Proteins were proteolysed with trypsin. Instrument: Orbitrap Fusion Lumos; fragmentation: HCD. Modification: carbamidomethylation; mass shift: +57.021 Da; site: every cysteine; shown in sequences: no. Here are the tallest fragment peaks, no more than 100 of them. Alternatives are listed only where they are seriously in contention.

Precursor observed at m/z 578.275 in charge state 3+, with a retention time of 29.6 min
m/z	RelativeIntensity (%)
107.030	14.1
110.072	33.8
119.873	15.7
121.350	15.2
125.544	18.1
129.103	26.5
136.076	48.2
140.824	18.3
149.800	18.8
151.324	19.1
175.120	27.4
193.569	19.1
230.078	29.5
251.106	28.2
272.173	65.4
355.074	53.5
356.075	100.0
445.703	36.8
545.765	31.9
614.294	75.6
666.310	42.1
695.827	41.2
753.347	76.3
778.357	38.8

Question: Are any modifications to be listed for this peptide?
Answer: Yes, the peptide carries deamidation on Q14.

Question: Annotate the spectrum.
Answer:
- 175.12: y1+ +R
- 666.31: y6+
- 753.35: y7+ +S
- 445.70: y8++ +H
- 545.77: y10++ +SL
- 614.29: y11++ +H
- 695.83: y12++ +Y
- 230.08: b2+ +ND
- 110.07: immonium H
- 136.08: immonium Y

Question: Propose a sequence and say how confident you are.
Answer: NDLYHSLHSSSSTQ[Deamidated]R
Chance of being right: 90%
Runners-up: nothing close

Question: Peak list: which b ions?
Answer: b2.

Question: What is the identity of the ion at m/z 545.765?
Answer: m/z 545.765 = y10++; the last 10 residues (SLHSSSSTQR), charge 2+.

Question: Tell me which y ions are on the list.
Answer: y1, y6, y7, y8, y10, y11 and y12.